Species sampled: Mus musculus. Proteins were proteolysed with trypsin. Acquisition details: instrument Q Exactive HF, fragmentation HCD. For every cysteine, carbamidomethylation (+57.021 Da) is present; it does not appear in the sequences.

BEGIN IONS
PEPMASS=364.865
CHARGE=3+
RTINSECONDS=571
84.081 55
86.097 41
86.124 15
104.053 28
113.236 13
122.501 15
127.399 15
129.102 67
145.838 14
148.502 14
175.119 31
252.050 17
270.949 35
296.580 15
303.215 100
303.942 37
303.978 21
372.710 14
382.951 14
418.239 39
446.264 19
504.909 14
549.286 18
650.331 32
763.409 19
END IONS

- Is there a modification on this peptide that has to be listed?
  Nope.

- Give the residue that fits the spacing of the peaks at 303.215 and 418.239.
  The distance between the peaks is 115.024, which fits the residue mass of aspartate (D), 115.027.

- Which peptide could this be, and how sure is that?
    SNKLTMDKR (99%)

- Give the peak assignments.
  84.081: imm. K-NH3
86.097: imm. L/I
104.053: imm. M
175.119: y1
303.215: y2
418.239: y3
446.264: y7 2+
549.286: y4
650.331: y5
763.409: y6

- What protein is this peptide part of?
  Nebulin (Neb, A0A571BF58), residues 1734 to 1742.